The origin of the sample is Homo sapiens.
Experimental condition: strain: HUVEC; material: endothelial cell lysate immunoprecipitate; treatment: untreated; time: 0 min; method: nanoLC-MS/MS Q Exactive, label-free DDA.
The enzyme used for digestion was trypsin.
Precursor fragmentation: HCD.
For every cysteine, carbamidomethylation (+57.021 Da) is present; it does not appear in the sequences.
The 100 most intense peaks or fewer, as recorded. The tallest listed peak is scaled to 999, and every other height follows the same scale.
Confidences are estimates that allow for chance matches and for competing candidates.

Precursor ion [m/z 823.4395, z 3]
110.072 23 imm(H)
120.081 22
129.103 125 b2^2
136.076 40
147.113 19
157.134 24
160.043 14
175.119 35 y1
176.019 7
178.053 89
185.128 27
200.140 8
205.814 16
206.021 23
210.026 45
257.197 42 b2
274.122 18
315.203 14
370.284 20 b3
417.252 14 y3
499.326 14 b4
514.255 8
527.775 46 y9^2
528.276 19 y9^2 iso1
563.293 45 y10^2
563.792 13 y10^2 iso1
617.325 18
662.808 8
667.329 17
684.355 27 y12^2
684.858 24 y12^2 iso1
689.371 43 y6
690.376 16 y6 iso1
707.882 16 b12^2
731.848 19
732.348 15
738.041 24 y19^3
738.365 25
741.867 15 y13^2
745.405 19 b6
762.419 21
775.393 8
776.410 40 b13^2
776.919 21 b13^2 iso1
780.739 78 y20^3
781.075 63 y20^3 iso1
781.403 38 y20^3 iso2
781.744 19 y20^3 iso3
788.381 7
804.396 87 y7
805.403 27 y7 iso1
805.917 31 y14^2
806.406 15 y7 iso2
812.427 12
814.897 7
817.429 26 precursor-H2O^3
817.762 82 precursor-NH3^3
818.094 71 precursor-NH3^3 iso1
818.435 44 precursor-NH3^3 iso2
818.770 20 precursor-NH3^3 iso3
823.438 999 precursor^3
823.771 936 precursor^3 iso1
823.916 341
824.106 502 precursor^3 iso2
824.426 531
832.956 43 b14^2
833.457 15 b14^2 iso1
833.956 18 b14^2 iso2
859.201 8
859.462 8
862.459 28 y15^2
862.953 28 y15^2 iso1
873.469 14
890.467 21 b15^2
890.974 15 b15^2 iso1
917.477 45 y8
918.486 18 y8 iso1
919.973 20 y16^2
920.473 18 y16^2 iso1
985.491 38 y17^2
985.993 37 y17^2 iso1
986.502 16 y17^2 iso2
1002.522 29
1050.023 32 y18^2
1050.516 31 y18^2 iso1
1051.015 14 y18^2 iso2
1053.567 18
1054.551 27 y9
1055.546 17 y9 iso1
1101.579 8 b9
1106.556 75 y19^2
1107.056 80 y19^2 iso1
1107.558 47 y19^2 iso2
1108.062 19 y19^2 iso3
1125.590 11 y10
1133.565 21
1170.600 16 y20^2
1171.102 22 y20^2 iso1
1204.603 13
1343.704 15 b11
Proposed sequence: KKLEMDLKDLEAHIDSANKNR
Posterior probability: 0.99
PTMs: none
Elemental formula: C104H178N32O35S
Monoisotopic mass: 2467.2853 Da
Bond coverage: 16 of 20
Organism: Homo sapiens
Precursor neutral mass: 2467.297 Da